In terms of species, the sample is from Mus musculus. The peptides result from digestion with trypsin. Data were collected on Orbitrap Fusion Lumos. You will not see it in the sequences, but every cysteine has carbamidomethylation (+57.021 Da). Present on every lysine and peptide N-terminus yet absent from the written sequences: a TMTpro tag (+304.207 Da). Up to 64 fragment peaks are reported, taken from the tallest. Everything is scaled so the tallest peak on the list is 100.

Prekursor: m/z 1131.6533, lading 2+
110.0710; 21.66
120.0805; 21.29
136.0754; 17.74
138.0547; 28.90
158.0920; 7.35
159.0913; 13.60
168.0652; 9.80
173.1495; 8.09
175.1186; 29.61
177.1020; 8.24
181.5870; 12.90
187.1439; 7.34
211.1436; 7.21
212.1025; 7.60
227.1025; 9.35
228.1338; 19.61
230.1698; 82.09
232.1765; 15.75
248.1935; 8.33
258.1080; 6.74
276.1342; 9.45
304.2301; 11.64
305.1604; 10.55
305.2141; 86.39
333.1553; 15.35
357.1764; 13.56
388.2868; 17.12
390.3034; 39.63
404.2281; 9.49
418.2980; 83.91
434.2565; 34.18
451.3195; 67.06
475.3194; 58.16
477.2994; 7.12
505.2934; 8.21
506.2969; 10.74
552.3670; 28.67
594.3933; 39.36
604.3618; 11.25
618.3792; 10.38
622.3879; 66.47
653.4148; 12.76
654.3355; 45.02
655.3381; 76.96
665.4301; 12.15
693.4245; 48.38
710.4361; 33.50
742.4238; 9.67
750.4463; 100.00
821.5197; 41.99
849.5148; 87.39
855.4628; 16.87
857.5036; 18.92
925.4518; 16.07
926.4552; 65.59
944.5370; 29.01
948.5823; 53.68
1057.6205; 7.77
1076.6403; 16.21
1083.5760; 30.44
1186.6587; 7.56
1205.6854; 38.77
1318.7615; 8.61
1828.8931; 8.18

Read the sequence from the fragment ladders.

At charge 2+, a precursor m/z of 1131.6533 gives a neutral mass of 2261.292 Da.

From a start of water plus a proton (19.018), the y ions read from the C-terminal end:
y1 451.3195: +432.3017 = K(+304.21)
y2 552.3670: +101.0475 = T
y3 653.4148: +101.0478 = T
y4 710.4361: +57.0213 = G
y5 857.5036: +147.0675 = F
y6 944.5370: +87.0334 = S
y7 1057.6205: +113.0835 = L/I
y8 1186.6587: +129.0382 = E
Difference between MH+ and the last y ion: 1075.64 = a gap that this step does not resolve

b ions read from the N-terminal end; the starting point is a proton (1.007):
b1 418.2980: +417.2907 = L/I with the terminal +304.21
b2 475.3194: +57.0214 = G
b3 622.3879: +147.0685 = F
b4 693.4245: +71.0366 = A
b5 750.4463: +57.0218 = G
b6 849.5148: +99.0685 = V
b7 948.5823: +99.0675 = V
b8 1076.6403: +128.0580 = Q
b9 1205.6854: +129.0451 = E
b10 1318.7615: +113.0761 = L/I

It matches LGFAGVVQEISFGTTK, which is 2261.292 Da by calculation. The mass differences alone cannot distinguish L from I.

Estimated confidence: confident, 99%
Fragment matches: {"imm(F)": 120.0805, "int VQ": 228.1338, "int QE": 258.1080, "int GFA": 276.1342, "tag ion": 305.2141, "int GFAG": 333.1553, "int VQE": 357.1764, "a1": 390.3034, "b1": 418.2980, "y1": 451.3195, "b2": 475.3194, "y2": 552.3670, "a3": 594.3933, "b3": 622.3879, "y3": 653.4148, "a4": 665.4301, "b4": 693.4245, "y4": 710.4361, "b5": 750.4463, "a6": 821.5197, "b6": 849.5148, "y5": 857.5036, "y6": 944.5370, "b7": 948.5823, "y7": 1057.6205, "b8": 1076.6403, "y8": 1186.6587, "b9": 1205.6854, "b10": 1318.7615}